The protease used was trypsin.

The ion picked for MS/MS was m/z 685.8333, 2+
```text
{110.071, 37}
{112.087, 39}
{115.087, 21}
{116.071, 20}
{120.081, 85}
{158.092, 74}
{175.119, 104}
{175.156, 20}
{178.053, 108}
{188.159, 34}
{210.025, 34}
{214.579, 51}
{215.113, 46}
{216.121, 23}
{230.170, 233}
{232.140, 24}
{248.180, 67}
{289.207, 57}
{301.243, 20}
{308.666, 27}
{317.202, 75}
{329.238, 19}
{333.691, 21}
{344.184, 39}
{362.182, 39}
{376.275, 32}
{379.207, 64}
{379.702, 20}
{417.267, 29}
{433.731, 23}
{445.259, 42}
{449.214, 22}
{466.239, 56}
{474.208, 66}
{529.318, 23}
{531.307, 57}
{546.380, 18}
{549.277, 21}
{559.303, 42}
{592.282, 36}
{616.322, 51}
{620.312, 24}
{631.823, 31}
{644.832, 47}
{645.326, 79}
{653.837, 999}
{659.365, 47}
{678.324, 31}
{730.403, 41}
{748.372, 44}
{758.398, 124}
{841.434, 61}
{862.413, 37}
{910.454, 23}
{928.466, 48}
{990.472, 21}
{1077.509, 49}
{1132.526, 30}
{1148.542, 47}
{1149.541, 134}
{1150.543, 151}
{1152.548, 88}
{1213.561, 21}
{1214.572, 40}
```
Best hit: (tmt)-SQNGAAM(ox)SFGR 90%
Modifications: a TMT 6/10/11-plex tag on the N-terminus and oxidation on M7; Formula: C53[13C]4H92N17[15N]O19S; Mass error: -6.6 ppm; Backbone bonds with an ion: 9 of 10; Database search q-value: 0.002; Observed mass: 1369.652 Da; Order not fixed by the main ion series: none
Marked peaks: 653.837 p-CH4SO 2+; 230.170 intact tag; 758.398 b6; 175.119 y1; 120.081 imm F; 317.202 b1; 158.092 y1-NH3; 379.207 y3; 841.434 b7-CH4SO; 531.307 a3; 289.207 a1; 466.239 y4; 616.322 b4; 928.466 b8-CH4SO; 215.113 y2-NH3; 748.372 y8-CH4SO; 445.259 b2; 559.303 b3; 730.403 a6; 362.182 y3-NH3; 112.087 imm R-NH3; 862.413 y9-CH4SO; 417.267 a2; 620.312 y6-CH4SO; 232.140 y2; 449.214 y4-NH3; 549.277 y5-CH4SO; 990.472 y10-CH4SO